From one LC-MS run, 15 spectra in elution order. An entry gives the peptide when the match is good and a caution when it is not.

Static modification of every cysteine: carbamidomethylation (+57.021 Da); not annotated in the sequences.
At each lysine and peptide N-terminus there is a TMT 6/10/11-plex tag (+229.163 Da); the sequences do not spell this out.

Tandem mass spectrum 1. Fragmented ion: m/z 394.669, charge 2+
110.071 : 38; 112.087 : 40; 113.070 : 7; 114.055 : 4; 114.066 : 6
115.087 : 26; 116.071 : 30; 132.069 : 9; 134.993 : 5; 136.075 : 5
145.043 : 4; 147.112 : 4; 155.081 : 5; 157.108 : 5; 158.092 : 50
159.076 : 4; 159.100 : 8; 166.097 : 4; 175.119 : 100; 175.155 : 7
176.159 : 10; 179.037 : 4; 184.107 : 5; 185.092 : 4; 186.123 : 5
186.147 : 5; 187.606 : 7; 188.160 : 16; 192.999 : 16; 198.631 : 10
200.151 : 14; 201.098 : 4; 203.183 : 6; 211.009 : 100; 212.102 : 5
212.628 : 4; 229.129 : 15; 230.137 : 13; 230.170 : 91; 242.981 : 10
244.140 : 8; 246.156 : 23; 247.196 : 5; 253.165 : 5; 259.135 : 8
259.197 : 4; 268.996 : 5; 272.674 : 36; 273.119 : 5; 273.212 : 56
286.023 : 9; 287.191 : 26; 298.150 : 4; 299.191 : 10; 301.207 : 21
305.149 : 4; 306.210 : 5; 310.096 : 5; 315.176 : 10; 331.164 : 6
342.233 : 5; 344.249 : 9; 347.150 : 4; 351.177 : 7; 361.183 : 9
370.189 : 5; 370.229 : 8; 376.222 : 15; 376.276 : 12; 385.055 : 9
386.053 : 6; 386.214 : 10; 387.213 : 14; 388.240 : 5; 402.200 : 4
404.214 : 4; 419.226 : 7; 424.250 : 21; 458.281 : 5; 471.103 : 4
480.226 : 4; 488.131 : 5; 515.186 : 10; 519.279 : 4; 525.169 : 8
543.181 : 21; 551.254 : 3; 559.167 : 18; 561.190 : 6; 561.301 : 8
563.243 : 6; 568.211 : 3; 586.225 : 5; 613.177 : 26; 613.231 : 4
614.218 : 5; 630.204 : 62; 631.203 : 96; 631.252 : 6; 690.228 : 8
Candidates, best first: not identified

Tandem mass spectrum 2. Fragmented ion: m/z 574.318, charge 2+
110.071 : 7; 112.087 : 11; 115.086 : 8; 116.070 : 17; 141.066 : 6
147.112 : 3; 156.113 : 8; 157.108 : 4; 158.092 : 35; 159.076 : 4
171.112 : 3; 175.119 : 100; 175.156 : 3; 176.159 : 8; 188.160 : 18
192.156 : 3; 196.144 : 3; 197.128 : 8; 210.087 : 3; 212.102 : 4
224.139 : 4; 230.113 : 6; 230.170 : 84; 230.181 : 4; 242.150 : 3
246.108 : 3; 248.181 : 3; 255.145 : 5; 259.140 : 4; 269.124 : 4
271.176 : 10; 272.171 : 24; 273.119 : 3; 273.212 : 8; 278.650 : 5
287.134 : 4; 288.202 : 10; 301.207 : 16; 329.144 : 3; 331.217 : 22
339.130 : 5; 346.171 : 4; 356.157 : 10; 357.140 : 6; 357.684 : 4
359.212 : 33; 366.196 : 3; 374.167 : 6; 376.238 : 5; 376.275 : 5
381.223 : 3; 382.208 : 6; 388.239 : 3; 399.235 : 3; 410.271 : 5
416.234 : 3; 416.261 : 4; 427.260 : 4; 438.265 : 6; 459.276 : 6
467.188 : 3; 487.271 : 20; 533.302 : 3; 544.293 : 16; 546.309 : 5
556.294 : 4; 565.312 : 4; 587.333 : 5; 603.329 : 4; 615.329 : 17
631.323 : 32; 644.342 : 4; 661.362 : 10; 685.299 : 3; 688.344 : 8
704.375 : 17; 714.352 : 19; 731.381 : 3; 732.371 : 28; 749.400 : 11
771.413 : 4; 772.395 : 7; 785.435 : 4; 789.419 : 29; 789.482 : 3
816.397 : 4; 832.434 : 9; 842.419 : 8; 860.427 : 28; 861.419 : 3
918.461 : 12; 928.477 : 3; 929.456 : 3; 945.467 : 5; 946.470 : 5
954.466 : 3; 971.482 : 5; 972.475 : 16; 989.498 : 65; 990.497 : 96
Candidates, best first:
1. EQSGTQIR | good, 85%
What each peak is: 175.119 (y1 +R) | 288.202 (y2 +I) | 416.261 (y3 +Q) | 661.362 (y6 +SGT) | 789.419 (y7 +Q) | 359.212 (b1 +E) | 487.271 (b2 +Q) | 631.323 (b4 +SG) | 732.371 (b5 +T) | 860.427 (b6 +Q) | 157.108 (y1-H2O) | 158.092 (y1-NH3) | 271.176 (y2-NH3) | 399.235 (y3-NH3) | 644.342 (y6-NH3) | 771.413 (y7-H2O) | 772.395 (y7-NH3) | 556.294 (b3-H2O) | 842.419 (b6-H2O) | 331.217 (a1) | 459.276 (a2) | 546.309 (a3) | 603.329 (a4) | 704.375 (a5) | 832.434 (a6) | 565.312 (precursor-H2O^2) | 246.108 (internal-SGT) | 269.124 (internal-GTQ-H2O) | 273.119 (internal-QSG) | 287.134 (internal-GTQ) | 374.167 (internal-QSGT) | 112.087 (immonium R-NH3) | 230.170 (intact tag)

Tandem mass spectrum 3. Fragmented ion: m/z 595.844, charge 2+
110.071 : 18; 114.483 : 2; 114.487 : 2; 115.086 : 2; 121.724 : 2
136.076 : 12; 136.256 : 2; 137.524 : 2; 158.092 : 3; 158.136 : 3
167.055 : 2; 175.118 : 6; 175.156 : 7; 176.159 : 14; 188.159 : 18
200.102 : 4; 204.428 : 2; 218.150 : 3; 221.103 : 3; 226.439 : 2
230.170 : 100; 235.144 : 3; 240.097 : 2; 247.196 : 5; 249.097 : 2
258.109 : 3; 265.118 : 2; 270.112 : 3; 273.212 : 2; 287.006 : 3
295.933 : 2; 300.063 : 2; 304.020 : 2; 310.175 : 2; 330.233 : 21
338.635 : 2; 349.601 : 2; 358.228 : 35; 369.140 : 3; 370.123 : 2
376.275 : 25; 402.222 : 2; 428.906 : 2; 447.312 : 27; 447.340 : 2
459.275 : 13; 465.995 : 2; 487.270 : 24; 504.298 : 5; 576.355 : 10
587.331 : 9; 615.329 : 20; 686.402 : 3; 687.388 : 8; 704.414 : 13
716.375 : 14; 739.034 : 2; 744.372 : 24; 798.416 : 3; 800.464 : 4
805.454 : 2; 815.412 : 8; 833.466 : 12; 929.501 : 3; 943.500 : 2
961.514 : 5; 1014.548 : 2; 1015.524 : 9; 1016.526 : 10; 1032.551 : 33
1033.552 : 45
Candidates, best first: none found

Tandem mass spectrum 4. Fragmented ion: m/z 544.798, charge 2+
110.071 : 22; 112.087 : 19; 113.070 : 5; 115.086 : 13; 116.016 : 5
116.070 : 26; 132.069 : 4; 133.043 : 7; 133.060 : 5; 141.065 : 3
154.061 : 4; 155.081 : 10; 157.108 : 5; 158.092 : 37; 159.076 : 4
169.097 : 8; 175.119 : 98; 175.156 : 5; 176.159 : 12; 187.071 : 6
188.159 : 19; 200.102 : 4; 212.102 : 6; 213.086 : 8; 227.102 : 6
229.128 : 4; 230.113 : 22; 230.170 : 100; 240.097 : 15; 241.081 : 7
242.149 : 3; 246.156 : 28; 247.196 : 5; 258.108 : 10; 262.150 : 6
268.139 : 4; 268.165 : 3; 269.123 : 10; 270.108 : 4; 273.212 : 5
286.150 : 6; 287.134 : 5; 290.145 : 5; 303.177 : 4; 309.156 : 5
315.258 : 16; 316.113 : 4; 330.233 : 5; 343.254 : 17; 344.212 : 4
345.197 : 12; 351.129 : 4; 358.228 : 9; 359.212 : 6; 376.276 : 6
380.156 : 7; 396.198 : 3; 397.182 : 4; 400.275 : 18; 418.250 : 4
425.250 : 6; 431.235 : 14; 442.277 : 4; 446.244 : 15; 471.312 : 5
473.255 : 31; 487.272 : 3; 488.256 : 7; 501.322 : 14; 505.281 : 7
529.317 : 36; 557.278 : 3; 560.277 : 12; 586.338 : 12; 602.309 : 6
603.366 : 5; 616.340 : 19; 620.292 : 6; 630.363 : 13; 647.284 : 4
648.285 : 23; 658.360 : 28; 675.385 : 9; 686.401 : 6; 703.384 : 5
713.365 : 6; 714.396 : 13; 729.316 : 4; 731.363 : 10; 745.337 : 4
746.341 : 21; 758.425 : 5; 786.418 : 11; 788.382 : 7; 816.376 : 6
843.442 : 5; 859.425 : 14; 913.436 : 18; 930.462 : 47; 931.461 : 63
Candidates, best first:
1. LGEEQQR | fair, 75%
What each peak is: 175.119 (y1 +R) | 303.177 (y2 +Q) | 431.235 (y3 +Q) | 560.277 (y4 +E) | 746.341 (y6 +GE) | 343.254 (b1 +L) | 400.275 (b2 +G) | 529.317 (b3 +E) | 658.360 (b4 +E) | 786.418 (b5 +Q) | 157.108 (y1-H2O) | 158.092 (y1-NH3) | 286.150 (y2-NH3) | 729.316 (y6-NH3) | 315.258 (a1) | 501.322 (a3) | 630.363 (a4) | 758.425 (a5) | 316.113 (internal-GEE) | 112.087 (immonium R-NH3) | 230.170 (intact tag)

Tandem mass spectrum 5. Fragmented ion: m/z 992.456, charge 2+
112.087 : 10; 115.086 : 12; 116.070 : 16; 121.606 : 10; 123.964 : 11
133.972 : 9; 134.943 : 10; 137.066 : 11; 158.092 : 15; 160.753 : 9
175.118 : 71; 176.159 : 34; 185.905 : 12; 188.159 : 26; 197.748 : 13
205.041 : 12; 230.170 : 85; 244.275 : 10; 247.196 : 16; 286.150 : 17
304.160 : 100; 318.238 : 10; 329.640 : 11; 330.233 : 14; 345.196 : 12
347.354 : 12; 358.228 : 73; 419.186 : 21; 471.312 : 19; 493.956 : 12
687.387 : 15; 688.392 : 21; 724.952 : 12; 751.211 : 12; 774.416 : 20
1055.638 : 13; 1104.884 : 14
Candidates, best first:
1. QLSESESSLEMDDER | good, 90%
What each peak is: 175.118 (y1 +R) | 304.160 (y2 +E) | 419.186 (y3 +D) | 358.228 (b1 +Q) | 471.312 (b2 +L) | 687.387 (b4 +SE) | 774.416 (b5 +S) | 158.092 (y1-NH3) | 286.150 (y2-H2O) | 330.233 (a1) | 112.087 (immonium R-NH3) | 230.170 (intact tag)

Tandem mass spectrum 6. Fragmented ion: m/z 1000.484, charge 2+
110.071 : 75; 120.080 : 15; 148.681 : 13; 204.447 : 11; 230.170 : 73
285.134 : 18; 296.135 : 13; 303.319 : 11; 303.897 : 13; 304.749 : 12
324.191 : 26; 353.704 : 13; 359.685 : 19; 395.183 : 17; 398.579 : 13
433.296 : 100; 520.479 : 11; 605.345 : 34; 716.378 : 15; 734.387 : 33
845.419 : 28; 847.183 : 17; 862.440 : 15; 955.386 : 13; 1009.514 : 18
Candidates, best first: not identified

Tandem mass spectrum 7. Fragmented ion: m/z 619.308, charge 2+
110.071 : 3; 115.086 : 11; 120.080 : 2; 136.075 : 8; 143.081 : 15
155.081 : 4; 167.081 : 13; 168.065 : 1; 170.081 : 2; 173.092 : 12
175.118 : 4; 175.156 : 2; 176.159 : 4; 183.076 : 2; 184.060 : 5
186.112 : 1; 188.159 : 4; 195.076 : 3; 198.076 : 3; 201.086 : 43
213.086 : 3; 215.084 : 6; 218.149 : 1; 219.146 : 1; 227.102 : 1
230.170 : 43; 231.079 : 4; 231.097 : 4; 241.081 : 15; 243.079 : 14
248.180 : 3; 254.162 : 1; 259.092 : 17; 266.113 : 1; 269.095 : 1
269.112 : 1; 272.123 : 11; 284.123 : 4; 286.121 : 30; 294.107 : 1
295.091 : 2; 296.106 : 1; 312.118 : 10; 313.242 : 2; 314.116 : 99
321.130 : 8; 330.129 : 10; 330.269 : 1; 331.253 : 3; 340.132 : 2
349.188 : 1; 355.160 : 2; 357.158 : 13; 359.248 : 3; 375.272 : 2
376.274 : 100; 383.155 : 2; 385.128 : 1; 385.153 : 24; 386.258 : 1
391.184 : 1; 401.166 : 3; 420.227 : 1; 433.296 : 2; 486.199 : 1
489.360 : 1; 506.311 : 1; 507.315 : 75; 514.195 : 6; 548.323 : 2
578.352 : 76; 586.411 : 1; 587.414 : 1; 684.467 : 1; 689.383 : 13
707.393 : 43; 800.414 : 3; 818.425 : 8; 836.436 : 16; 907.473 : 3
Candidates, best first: none found

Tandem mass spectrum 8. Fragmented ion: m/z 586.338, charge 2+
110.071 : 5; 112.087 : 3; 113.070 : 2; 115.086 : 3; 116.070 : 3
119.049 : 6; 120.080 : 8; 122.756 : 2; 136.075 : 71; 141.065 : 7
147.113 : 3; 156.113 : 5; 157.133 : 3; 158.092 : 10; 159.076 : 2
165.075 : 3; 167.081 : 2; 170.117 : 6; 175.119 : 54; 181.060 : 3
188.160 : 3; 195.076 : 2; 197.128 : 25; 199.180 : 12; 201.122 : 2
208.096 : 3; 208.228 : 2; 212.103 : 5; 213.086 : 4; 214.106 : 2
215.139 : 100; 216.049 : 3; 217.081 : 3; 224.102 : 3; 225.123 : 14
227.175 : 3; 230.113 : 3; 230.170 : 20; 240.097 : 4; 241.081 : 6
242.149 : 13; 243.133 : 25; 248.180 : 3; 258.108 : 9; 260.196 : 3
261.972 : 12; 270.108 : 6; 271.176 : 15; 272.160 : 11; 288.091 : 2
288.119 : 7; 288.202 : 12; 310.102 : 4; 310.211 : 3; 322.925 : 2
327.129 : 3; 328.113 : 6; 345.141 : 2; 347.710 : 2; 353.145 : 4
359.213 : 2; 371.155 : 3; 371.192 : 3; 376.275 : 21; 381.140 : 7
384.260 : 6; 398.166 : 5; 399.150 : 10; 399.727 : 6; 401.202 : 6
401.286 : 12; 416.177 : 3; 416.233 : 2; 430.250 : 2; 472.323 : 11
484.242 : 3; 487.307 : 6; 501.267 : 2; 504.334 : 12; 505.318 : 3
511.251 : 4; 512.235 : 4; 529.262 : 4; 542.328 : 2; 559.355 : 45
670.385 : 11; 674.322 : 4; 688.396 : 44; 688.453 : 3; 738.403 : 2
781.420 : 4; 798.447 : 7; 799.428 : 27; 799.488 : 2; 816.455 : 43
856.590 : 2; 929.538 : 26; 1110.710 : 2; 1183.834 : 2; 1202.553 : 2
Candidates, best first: none found

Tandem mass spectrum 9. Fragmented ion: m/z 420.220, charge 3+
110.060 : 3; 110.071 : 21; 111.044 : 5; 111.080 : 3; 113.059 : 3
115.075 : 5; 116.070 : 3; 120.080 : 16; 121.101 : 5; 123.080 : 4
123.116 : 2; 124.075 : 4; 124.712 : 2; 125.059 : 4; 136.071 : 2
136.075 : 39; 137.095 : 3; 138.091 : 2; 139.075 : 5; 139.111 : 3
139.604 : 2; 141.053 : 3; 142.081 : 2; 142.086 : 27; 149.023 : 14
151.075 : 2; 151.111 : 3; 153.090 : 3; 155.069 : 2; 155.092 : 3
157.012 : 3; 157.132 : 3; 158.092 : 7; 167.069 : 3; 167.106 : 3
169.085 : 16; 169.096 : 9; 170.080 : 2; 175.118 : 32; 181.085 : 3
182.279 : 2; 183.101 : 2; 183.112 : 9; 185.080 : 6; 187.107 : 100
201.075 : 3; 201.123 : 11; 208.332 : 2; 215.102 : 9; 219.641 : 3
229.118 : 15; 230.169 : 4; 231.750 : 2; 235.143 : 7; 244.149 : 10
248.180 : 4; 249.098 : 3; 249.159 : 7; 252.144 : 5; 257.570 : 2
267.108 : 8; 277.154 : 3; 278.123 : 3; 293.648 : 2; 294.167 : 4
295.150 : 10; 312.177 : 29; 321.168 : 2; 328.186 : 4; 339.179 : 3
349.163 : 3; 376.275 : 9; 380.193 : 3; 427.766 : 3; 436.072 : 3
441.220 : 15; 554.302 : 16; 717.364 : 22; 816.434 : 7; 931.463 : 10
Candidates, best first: none found

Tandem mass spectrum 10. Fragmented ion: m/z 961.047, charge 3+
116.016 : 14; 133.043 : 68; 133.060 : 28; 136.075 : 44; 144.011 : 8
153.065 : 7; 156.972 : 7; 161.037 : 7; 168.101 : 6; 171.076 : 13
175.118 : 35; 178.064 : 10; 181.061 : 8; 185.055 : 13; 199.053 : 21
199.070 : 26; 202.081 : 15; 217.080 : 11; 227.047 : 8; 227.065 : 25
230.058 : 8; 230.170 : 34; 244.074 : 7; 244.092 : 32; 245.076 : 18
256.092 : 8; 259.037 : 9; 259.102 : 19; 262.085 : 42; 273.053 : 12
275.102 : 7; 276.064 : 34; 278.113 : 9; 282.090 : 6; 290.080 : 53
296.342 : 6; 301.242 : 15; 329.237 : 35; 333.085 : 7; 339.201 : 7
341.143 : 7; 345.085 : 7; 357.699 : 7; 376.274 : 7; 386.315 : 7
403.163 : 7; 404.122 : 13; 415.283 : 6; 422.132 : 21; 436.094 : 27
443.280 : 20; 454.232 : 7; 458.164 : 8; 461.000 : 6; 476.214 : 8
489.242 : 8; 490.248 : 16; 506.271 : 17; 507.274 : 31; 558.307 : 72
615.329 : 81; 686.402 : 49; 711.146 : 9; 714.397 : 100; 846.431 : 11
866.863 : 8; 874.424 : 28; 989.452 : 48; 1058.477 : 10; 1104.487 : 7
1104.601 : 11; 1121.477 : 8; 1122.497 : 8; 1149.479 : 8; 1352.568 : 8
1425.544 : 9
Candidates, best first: unknown

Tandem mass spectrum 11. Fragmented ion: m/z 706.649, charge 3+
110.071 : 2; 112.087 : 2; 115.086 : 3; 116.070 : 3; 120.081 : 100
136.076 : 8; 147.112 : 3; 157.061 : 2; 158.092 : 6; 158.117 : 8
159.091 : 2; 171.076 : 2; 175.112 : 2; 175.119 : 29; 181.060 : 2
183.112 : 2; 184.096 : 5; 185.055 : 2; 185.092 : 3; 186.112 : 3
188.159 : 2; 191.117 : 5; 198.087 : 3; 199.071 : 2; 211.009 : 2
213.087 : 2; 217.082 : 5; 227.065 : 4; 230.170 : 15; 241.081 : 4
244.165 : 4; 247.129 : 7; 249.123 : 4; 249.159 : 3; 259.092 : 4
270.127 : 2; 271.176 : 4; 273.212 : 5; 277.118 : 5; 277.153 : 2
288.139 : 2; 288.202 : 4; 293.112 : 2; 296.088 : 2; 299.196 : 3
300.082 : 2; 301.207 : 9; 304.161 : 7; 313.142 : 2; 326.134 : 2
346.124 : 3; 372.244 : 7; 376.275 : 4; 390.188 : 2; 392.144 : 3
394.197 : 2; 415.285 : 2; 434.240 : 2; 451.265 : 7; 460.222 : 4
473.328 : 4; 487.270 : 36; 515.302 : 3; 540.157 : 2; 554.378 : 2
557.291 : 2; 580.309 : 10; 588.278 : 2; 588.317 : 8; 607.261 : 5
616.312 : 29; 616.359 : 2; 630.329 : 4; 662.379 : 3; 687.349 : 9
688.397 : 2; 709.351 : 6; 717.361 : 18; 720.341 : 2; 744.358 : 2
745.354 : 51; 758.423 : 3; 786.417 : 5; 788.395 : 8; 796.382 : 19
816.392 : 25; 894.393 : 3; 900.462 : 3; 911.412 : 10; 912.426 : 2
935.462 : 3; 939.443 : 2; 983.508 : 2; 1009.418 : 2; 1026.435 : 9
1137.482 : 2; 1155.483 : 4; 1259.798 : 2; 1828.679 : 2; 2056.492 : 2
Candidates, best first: not identified

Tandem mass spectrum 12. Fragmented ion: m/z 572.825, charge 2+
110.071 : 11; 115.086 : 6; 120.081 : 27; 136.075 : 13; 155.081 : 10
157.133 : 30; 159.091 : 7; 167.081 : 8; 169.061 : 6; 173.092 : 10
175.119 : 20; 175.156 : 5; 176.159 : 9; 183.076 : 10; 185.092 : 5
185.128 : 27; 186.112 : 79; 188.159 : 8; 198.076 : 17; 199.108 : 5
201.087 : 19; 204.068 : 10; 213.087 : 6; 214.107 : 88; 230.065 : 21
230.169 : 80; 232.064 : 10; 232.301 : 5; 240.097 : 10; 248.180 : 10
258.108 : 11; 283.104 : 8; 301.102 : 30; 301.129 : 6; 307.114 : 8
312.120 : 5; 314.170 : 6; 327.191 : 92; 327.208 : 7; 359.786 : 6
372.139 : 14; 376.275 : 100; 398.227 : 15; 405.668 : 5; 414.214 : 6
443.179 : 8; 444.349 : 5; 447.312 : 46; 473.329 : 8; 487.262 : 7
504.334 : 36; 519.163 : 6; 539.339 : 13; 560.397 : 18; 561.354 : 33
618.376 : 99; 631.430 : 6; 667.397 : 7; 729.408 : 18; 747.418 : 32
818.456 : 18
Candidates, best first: unknown

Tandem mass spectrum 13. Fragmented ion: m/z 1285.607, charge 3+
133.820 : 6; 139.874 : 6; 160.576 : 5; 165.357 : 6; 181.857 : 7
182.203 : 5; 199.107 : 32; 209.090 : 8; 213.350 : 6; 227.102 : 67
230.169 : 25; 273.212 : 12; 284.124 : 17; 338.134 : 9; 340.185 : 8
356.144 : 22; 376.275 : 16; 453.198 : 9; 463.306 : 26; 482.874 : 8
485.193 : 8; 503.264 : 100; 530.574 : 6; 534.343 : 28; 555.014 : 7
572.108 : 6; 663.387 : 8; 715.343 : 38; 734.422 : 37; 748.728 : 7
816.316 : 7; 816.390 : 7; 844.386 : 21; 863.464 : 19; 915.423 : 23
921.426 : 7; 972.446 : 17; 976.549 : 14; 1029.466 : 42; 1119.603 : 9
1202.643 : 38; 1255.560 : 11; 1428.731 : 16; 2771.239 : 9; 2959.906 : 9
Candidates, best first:
1. ASDPDEAGGPEGSEAVQSGTPEEPEPELEAEASK | good, 90%
What each peak is: 376.275 (y1 +K) | 463.306 (y2 +S) | 534.343 (y3 +A) | 663.387 (y4 +E) | 734.422 (y5 +A) | 863.464 (y6 +E) | 976.549 (y7 +L) | 1202.643 (y9 +PE) | 1428.731 (y11 +PE) | 503.264 (b3 +ASD) | 715.343 (b5 +PD) | 844.386 (b6 +E) | 915.423 (b7 +A) | 972.446 (b8 +G) | 1029.466 (b9 +G) | 1255.560 (b11 +PE) | 273.212 (a1) | 816.390 (a6) | 199.107 (internal-TP) | 209.090 (internal-PE-H2O) | 227.102 (internal-PE) | 284.124 (internal-GPE) | 338.134 (internal-PEE-H2O) | 340.185 (internal-PEL) | 356.144 (internal-PEE) | 453.198 (internal-PEEP) | 230.169 (intact tag)

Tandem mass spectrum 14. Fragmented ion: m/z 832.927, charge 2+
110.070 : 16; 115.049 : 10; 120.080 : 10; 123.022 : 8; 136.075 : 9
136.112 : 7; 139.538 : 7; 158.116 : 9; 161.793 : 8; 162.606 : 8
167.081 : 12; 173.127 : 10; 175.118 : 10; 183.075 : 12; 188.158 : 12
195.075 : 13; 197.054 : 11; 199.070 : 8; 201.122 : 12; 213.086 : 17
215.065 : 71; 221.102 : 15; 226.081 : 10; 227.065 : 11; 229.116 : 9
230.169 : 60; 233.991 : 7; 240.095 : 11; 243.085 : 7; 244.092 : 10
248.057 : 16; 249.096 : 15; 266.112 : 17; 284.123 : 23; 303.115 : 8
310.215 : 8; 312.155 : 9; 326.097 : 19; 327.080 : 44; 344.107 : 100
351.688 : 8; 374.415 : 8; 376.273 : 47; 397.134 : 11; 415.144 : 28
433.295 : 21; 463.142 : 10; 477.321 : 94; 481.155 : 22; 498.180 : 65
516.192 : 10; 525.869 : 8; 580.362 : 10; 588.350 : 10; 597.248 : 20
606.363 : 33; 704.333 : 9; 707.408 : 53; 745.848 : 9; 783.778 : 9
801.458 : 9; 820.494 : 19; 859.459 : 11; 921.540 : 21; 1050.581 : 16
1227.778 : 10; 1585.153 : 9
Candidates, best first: unassigned

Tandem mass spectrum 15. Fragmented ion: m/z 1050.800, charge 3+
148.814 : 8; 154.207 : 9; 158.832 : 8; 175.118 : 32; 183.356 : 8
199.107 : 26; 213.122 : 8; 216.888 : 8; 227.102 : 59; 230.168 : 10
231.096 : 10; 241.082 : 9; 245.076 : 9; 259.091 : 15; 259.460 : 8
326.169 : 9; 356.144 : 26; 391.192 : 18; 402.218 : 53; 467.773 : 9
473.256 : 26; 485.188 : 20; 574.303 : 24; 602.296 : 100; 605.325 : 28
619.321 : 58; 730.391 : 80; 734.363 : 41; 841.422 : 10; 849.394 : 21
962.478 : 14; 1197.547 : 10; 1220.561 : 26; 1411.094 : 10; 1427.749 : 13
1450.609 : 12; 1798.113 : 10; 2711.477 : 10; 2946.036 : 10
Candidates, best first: unassigned

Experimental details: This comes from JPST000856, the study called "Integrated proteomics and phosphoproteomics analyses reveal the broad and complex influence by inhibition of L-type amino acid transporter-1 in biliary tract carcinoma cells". The biological source of the sample is Homo sapiens. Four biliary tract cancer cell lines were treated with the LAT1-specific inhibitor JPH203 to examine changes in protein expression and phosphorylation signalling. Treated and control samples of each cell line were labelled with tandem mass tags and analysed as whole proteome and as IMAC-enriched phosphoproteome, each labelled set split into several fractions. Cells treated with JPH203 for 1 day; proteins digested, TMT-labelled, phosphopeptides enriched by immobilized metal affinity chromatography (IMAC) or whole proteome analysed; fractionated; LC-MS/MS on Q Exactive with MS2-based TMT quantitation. Conditions of this sample: strain: KKU-100; material: biliary tract cancer cells; extract: whole proteome. The digestion used trypsin. Instrument used: Q Exactive.